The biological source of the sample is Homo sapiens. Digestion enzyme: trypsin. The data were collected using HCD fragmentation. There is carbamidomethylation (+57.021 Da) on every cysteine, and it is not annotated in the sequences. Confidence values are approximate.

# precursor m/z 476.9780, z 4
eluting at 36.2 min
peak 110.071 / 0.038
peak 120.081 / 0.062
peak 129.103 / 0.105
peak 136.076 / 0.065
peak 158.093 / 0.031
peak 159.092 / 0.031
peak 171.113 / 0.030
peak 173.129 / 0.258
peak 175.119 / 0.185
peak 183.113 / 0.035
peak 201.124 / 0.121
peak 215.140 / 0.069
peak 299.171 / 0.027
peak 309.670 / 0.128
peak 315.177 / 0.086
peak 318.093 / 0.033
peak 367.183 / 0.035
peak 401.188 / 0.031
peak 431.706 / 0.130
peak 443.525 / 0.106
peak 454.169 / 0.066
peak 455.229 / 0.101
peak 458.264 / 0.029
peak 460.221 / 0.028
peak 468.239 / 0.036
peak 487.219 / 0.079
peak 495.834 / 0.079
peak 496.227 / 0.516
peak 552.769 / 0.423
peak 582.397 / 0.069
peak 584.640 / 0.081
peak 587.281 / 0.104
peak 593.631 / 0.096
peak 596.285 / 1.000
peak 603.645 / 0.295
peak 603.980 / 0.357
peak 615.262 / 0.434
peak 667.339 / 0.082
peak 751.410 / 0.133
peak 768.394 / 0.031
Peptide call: PSLDSDVSLEEDRESAR
Confidence: 99%
PTMs: none
Elemental formula: C76H125N23O34
Mass error: +3.7 ppm
Share of listed intensity explained: 64%
Taxon: Homo sapiens
Neutral mass: 1903.883 Da
Order not shown by the fragments: P1-D6, R13-A16
Assigned peaks:
y1-NH3 158.093
int. SL-CO 173.129
y1 175.119
int. SL-H2O 183.113
int. SL 201.124
y5(2+) 309.670
y3-H2O 315.177
int. DSD 318.093
y6(2+) 367.183
y7(2+) 431.706
y8-H2O(2+) 487.219
y8(2+) 496.227
y9(2+) 552.769
y10-H2O(2+) 587.281
y10(2+) 596.285
b6 615.262